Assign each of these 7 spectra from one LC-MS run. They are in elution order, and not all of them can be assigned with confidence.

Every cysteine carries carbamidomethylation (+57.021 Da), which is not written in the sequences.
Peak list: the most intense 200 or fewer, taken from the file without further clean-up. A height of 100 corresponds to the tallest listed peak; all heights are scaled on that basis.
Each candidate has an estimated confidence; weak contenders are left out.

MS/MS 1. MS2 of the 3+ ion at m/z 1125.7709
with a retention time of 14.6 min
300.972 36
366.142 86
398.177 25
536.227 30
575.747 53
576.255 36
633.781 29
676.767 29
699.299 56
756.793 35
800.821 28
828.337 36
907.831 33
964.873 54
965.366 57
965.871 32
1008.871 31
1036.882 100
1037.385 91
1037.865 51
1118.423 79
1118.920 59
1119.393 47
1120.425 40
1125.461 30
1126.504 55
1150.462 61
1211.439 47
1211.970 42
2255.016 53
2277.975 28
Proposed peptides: unknown

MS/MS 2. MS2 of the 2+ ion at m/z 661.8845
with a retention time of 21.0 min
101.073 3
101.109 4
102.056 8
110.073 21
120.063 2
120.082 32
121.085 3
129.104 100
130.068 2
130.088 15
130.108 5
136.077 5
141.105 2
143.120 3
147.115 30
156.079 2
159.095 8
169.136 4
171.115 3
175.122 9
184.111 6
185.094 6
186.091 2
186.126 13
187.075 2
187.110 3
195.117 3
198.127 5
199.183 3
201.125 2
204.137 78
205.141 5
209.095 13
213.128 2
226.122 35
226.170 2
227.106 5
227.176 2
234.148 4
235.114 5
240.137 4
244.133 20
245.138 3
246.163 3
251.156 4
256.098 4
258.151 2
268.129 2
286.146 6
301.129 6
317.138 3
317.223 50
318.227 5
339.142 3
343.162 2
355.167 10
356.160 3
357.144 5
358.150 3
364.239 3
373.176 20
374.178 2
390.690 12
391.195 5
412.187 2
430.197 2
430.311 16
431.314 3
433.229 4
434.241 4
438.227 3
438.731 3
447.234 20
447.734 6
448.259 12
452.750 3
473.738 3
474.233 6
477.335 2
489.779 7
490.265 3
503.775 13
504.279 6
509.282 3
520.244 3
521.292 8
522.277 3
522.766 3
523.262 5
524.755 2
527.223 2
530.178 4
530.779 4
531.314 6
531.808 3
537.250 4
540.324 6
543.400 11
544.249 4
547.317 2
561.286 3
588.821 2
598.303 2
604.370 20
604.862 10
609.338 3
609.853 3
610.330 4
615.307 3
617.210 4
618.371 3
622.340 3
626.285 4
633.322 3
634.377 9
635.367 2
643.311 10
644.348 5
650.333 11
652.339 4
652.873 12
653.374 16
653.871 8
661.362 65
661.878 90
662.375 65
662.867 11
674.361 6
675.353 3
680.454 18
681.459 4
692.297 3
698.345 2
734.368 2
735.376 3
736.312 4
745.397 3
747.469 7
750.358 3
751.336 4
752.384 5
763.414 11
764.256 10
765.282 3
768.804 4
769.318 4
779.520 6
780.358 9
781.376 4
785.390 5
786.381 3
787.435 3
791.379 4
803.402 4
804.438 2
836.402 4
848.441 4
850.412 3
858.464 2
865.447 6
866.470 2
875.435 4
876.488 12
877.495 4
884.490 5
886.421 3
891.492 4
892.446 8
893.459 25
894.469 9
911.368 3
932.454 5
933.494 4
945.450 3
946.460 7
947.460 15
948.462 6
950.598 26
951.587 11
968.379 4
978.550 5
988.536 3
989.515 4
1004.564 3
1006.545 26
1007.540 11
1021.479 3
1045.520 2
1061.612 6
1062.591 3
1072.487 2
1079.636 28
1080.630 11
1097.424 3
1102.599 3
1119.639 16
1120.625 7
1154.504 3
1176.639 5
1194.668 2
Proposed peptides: no reliable match

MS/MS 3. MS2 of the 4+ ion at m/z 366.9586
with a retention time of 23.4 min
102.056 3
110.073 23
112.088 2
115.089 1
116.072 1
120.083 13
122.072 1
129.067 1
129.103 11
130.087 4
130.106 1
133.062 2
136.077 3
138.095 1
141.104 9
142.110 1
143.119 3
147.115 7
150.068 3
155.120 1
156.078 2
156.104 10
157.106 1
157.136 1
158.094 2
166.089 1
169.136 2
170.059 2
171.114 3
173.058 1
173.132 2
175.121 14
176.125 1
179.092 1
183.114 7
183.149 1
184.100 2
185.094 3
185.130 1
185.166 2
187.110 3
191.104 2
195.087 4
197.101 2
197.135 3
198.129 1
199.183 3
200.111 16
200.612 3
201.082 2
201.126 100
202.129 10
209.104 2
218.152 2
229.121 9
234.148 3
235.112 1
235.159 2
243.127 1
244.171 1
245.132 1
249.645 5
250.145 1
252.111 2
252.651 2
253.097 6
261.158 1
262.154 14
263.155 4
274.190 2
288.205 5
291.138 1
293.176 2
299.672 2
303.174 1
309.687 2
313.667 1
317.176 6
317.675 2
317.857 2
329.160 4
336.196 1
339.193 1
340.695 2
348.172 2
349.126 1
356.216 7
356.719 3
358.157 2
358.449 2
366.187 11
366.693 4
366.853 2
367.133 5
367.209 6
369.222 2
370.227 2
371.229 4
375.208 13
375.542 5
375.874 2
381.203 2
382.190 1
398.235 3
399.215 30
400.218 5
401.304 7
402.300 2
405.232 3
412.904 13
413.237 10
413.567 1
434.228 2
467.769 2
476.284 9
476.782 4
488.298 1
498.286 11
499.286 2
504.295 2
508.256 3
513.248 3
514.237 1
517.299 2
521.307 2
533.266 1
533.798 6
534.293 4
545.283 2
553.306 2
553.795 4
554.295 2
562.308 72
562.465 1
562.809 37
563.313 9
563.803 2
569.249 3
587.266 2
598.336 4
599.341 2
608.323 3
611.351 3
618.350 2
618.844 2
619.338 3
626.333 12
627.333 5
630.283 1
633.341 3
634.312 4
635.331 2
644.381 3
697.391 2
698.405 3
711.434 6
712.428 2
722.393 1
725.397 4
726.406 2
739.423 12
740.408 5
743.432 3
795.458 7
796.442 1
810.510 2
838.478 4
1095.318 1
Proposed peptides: no reliable match

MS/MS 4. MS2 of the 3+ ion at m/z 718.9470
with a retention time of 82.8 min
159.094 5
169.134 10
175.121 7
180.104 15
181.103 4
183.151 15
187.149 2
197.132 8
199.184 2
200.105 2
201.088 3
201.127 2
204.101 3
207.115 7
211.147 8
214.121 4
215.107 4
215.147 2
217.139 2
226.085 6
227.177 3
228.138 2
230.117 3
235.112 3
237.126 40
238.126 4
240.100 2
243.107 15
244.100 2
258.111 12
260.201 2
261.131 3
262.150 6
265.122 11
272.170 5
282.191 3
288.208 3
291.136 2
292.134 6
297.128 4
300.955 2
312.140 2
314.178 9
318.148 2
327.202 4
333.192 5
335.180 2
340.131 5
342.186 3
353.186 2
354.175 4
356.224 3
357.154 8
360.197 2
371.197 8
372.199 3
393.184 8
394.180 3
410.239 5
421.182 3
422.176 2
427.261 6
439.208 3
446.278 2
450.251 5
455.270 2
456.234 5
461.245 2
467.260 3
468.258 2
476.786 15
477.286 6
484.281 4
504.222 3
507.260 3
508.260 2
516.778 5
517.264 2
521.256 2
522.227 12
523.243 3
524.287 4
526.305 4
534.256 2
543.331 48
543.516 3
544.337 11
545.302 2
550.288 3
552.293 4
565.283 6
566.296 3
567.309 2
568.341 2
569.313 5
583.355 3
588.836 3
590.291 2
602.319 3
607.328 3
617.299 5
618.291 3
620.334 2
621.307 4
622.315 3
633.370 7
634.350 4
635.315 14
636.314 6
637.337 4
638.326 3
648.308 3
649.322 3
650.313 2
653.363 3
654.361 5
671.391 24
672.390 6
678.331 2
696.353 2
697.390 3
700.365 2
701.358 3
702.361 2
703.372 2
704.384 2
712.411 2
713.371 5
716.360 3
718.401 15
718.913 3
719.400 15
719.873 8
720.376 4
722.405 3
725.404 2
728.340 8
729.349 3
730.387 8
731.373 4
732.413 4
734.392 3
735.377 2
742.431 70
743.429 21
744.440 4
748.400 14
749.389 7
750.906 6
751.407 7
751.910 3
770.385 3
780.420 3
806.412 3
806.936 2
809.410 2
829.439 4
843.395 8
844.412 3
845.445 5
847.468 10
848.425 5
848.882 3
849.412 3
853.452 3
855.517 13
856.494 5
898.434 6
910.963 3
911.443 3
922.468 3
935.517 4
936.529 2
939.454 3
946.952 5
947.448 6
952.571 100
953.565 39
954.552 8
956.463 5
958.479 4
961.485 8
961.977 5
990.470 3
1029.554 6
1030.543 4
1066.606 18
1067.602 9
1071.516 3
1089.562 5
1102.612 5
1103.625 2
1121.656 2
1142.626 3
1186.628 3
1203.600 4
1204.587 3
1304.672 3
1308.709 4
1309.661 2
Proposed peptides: unidentified

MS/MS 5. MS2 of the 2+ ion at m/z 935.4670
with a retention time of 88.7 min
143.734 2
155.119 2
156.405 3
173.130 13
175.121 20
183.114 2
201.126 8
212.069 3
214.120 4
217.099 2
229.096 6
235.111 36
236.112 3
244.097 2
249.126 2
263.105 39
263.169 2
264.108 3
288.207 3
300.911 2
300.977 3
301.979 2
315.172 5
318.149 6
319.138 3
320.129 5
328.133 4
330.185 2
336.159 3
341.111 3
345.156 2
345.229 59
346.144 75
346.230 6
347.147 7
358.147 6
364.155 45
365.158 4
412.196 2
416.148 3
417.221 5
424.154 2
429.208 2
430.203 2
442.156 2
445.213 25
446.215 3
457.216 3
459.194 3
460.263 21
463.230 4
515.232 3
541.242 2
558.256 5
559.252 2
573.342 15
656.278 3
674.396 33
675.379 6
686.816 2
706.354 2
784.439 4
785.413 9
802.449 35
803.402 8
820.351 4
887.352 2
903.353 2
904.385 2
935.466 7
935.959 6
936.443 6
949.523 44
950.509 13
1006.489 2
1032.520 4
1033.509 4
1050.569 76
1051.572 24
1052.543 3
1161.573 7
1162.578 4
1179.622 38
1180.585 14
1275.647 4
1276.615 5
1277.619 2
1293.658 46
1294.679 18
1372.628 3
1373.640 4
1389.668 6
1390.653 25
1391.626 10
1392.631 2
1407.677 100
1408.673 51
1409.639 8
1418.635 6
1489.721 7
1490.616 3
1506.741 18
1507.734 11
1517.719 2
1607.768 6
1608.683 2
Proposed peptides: unknown

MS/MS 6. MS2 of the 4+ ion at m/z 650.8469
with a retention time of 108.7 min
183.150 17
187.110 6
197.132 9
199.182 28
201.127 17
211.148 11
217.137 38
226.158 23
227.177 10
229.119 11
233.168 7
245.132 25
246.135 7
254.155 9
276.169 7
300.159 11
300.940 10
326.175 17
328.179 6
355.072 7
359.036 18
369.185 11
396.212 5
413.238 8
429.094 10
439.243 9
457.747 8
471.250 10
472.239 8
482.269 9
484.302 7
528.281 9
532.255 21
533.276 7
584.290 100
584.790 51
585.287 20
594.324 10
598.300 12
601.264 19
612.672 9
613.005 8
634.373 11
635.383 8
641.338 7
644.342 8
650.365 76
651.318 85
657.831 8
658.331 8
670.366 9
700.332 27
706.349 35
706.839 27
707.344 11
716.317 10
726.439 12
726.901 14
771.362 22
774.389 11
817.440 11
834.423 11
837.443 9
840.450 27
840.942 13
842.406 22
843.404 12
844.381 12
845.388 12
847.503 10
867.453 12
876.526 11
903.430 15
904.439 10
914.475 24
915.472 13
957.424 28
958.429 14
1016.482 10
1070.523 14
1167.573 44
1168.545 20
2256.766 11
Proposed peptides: no peptide assigned

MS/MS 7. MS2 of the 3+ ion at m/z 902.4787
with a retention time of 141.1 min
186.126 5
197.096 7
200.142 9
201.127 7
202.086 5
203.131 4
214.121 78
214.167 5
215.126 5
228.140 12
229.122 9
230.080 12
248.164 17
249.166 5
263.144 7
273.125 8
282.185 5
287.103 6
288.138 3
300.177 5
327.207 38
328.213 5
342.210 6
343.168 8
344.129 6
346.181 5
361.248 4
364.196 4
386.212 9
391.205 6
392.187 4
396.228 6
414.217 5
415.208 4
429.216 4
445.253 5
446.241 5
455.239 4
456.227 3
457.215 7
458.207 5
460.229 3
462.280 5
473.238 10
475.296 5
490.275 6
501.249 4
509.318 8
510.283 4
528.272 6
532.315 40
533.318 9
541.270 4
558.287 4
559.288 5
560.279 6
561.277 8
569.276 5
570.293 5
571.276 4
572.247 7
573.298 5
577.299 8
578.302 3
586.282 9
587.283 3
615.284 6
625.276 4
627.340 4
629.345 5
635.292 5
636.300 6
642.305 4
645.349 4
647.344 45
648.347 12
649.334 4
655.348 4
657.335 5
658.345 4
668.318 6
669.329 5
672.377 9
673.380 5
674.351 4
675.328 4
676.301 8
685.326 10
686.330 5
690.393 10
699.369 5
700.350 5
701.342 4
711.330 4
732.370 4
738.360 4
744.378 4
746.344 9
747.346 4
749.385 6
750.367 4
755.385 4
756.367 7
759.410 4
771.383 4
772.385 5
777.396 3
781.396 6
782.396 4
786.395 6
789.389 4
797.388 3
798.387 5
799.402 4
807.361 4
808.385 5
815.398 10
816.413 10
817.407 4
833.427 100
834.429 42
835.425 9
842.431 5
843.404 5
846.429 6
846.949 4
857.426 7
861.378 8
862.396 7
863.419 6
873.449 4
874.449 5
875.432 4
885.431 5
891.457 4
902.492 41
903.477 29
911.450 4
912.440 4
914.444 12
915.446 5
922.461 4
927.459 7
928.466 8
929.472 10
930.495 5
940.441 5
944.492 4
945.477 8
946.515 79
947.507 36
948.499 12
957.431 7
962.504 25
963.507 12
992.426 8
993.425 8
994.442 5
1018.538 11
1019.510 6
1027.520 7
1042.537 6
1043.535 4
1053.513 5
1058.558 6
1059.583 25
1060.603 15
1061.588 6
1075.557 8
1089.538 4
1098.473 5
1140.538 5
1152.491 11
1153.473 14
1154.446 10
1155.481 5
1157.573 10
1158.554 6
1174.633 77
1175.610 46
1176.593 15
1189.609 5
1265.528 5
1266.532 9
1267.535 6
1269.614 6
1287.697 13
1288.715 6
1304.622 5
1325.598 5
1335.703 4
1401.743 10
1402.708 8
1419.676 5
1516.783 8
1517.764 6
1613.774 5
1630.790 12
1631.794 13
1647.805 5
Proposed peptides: no confident match

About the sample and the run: The biological material was derived from Homo sapiens. Sample conditions: strain: HK-2; material: cells; treatment: sodium oxalate. Proteins were digested with trypsin. Precursors were fragmented using HCD; instrument: Q Exactive.